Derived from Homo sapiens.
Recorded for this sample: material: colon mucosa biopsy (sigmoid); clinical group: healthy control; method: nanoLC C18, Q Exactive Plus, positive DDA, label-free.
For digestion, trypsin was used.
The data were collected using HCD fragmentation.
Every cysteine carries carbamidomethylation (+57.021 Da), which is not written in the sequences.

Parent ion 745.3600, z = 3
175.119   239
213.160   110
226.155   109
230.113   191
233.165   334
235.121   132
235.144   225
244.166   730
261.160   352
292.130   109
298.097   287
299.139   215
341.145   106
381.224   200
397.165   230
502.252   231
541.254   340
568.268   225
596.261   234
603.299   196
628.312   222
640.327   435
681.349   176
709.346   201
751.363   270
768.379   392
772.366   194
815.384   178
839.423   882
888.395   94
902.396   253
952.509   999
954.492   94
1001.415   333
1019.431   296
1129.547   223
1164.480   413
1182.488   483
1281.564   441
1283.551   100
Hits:
1. VYDLHGSCSYVLAQVCHPK picked at isotope +1 (confidence 0.90)
Elemental formula: C98H149N27O29S2 | Calculated mass: 2232.0456 Da | Taxon: Homo sapiens | Neutral mass: 2233.058 Da (M+1 peak)
Ion assignments: 244.166 y(2), 381.224 y(3), 541.254 y(4), 640.327 y(5), 768.379 y(6), 839.423 y(7), 952.509 y(8), 628.312 b(5), 772.366 b(7), 1019.431 b(9), 1182.488 b(10), 1281.564 b(11), 226.155 y(2)-H2O, 751.363 y(6)-NH3, 1001.415 b(9)-H2O, 1164.480 b(10)-H2O, 235.144 a(2), 213.160 internal VL, 235.121 internal HP, 298.097 internal CH, 397.165 internal VCH